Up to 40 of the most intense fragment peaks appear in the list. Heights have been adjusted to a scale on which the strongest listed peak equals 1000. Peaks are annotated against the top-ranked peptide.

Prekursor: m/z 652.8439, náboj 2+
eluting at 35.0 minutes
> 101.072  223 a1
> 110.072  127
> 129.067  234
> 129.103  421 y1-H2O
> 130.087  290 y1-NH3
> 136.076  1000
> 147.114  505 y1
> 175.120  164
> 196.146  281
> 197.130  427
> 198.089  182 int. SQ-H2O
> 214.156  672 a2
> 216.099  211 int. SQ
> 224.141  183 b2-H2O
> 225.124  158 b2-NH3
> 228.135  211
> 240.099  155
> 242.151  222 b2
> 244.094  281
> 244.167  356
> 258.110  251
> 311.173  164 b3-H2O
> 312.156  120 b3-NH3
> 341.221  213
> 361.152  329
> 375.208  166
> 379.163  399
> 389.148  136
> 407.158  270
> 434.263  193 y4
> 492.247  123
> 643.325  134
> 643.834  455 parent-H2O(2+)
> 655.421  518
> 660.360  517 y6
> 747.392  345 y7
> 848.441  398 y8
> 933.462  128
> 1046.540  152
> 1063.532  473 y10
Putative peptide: QLSQTSPESSIK
Match probability: 99%
Mods: none; Molecular formula: C54H93N15O22; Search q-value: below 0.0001; Source protein: Dao2p (DAO2, A0A1D8PLT7); Order taken from the database: Q1-L2, S3-Q4, P7-E8, S9-I11

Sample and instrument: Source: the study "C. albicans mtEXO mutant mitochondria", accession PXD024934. The biological source of the sample is Candida albicans. Conditions of this sample: material: isolated mitochondria; extract: FASP trypsin digest. The proteins were cleaved with trypsin. Tandem mass spectra were obtained on LTQ Orbitrap Elite by means of HCD fragmentation.